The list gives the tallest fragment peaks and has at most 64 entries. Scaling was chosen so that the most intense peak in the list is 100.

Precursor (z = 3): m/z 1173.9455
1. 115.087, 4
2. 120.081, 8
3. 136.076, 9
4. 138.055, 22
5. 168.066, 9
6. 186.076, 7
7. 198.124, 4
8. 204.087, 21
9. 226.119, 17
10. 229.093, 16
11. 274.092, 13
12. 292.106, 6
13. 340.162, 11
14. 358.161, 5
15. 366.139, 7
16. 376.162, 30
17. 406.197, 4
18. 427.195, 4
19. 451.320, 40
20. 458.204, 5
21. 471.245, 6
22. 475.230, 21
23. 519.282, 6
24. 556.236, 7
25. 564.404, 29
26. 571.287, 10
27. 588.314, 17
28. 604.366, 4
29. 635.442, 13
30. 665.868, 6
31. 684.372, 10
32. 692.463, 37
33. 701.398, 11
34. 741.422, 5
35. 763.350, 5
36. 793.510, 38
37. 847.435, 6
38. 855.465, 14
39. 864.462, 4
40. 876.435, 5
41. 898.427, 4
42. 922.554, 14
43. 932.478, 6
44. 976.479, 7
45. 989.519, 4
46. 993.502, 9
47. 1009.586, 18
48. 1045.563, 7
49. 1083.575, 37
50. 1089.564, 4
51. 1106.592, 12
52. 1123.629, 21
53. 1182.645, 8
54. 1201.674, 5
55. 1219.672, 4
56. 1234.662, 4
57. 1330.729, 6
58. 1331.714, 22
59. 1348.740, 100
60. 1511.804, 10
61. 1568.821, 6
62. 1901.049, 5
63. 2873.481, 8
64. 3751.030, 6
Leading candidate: NNFVLIYELLDEILDFGYPQNSETGALK[+304.2071] (confidence 99%)
Mods: a TMTpro tag on K28 | Elemental formula: C156[13C]7H248N34[15N]2O50 | Protein's organism: Rattus norvegicus
Fragment ions:
120.081,imm. F
136.076,imm. Y
198.124,int PQ-CO
226.119,int PQ
229.093,b2
340.162,int PQN
358.161,int LDE
376.162,b3
406.197,int IYE
427.195,int PQNS
451.320,y1
458.204,b4-NH3
471.245,int ELLD
475.230,b4
519.282,int LIYE
556.236,int PQNSE
564.404,y2
571.287,b5-NH3
588.314,b5
635.442,y3
665.868,y10-H2O(2+)
684.372,b6-NH3
692.463,y4
701.398,b6
793.510,y5
847.435,b7-NH3
864.462,b7
922.554,y6
976.479,b8-NH3
993.502,b8
1009.586,y7
1089.564,b9-NH3
1106.592,b9
1123.629,y8
1219.672,b10
1234.662,y9-NH3
1330.729,y10-H2O
1331.714,y10-NH3
1348.740,y10
1511.804,y11
1568.821,y12

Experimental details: organism=Rattus norvegicus. Experimental condition: material: hippocampus; time: aged (70 weeks old at start); tmt mix: ethanol gavage and water gavage rats; fraction: 7. Proteolysis was carried out with trypsin. The experiment used Q Exactive HF as its mass spectrometer.